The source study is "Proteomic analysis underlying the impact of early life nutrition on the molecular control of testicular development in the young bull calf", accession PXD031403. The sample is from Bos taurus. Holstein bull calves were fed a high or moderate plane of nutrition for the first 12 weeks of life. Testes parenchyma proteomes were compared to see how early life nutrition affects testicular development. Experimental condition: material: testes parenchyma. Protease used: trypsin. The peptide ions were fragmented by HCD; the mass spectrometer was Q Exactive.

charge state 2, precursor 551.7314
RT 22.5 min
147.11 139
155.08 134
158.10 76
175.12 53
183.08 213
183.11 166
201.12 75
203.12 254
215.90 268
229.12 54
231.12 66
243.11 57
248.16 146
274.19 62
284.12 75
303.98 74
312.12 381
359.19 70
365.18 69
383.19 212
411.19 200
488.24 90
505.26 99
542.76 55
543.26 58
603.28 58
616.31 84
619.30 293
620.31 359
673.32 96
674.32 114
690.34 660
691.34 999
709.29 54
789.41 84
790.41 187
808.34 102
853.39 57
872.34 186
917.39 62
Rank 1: MVYDM(+15.99)ENGK
Estimated confidence: 0.90
Not ruled out: none found
PTMs: oxidation on M5 | Chemical formula: C45H71N11O17S2 | Monoisotopic mass: 1101.4471 Da | Precursor error: +1.1 ppm | Explained intensity: 12% | Bonds covered: 3 of 8 | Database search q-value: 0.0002 | Protein match: Nicastrin (NCSTN, F1MT12) | Location: 399-407 | Species: Bos taurus | Precursor neutral mass: 1101.448 Da | Order not shown by the fragments: M1-V2, D4-G8
Fragment matches:
mz,ion
203.12,a2+
872.34,y7+
147.11,y1+
808.34,y7-CH4SO+
231.12,b2+
709.29,y6+